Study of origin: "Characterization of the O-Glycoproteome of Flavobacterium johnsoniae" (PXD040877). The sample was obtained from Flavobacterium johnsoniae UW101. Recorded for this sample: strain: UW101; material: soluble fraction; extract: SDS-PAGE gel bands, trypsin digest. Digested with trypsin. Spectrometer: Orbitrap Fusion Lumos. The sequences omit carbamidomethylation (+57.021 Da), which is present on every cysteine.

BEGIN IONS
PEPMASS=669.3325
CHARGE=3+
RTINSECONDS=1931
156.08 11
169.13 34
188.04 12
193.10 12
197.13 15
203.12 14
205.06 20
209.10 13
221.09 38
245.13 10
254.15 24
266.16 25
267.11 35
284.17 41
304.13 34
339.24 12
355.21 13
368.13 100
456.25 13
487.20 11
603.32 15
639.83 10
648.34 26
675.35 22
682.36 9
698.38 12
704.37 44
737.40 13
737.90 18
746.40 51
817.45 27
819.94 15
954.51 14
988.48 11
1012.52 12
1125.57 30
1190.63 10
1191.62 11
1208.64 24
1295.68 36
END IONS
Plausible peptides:
  YGM[Oxidation]FPVGLGNHLTFTAHK | secure
Mods: oxidation on M3
Explained intensity: 78%
Protein match: Phospholipid/glycerol acyltransferase (Fjoh_0969, A5FLB1)
Protein's organism: Flavobacterium johnsoniae
Measured neutral mass: 2004.976 Da
Order not shown by the fragments: Y1-G2, P5-V6, G7-L8, G9-N10, H17-K18
Assigned peaks: [(169.13, "int PV-CO"), (193.10, "a2"), (197.13, "int PV"), (205.06, "int GM[Oxidation]"), (209.10, "int AH"), (221.09, "b2"), (245.13, "int FP"), (254.15, "int PVG"), (266.16, "y2-H2O"), (284.17, "y2"), (304.13, "b3-CH4SO"), (355.21, "y3"), (368.13, "b3"), (456.25, "y4"), (603.32, "y5"), (639.83, "y12-NH3²⁺"), (648.34, "y12²⁺"), (704.37, "y6"), (737.40, "y14-H2O²⁺"), (737.90, "y14-NH3²⁺"), (746.40, "y14²⁺"), (817.45, "y7"), (819.94, "y15²⁺"), (954.51, "y8"), (988.48, "b10-CH4SO"), (1125.57, "y10"), (1295.68, "y12")]